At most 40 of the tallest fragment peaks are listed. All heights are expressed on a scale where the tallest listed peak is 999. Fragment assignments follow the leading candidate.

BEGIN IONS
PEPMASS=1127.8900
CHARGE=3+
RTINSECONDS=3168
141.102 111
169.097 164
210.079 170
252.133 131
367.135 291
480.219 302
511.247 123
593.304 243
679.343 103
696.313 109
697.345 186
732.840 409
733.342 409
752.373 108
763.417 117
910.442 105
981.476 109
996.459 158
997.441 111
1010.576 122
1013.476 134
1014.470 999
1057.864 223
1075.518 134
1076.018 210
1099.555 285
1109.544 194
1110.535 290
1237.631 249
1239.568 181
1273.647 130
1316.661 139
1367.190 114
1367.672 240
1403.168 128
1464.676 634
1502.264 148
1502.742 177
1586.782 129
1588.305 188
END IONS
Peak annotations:
ion	m/z
y5	696.31
y7 +TL	910.44
y8 +A	981.48
y9 +E	1110.54
y10 +E	1239.57
y12 +PQ	1464.68
y12²⁺	732.84
y19²⁺	1075.52
y22²⁺ +PVK	1237.63
y24²⁺ +SA	1316.66
y25²⁺ +T	1367.19
int PGP	252.13
y12²⁺ isotope	733.34
y19²⁺ isotope	1076.02
Assignment: [Carbamyl]-PAPAPTATSAPVKPGPALSYPQEEATLNEMFR [highly likely]
Mods: carbamylation on the N-terminus | Mass error: -6.8 ppm | Intensity explained: 38% | Order not shown by the fragments: P1-A7, S9-A10, P11-K13, P14-Y20, P21-Q22, T26-L27, N28-R32

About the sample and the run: The sample is from Homo sapiens. Fragmentation mode: HCD.